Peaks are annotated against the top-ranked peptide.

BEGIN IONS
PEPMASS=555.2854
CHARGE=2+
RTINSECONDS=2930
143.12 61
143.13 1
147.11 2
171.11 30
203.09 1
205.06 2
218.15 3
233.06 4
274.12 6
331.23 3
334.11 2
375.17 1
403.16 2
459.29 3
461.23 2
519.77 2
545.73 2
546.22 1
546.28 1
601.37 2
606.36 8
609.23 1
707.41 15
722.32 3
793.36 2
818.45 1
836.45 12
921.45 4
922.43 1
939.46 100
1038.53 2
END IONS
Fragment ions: 147.11 -> y1; 218.15 -> y2; 331.23 -> y3; 459.29 -> y4; 606.36 -> y5; 707.41 -> y6; 836.45 -> y7; 939.46 -> y8; 1038.53 -> y9; 519.77 -> y9 2+; 171.11 -> b2; 274.12 -> b3; 403.16 -> b4; 921.45 -> y8-H2O; 922.43 -> y8-NH3; 461.23 -> y8-H2O 2+; 143.12 -> a2; 375.17 -> a4; 546.28 -> precursor-H2O 2+; 203.09 -> int VC; 205.06 -> int CE-CO; 233.06 -> int CE; 334.11 -> int CET
Candidates, best first:
#1 AVCETFQLAK (0.99)
PTMs: none
Elemental formula: C49H80N12O15S
Precursor error: -2.2 ppm
Share of listed intensity explained: 95%
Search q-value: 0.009
Measured neutral mass: 1108.556 Da
Order taken from the database: none

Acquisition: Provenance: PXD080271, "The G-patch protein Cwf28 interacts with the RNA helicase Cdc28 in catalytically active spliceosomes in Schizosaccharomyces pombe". Taxon: Schizosaccharomyces pombe. Recorded for this sample: strain: h- cwf28-TAP::KanMX4; genotype: Cwf28 C-terminally TAP-tagged; material: tandem affinity purification eluate from cells; treatment: bait: Cwf28-TAP; medium: YE + 5S, 32 °C; extract: tandem affinity purification, tryptic digest. The enzyme used for digestion was trypsin. The fragmentation method was HCD, and the measurements were made on LTQ Orbitrap Elite.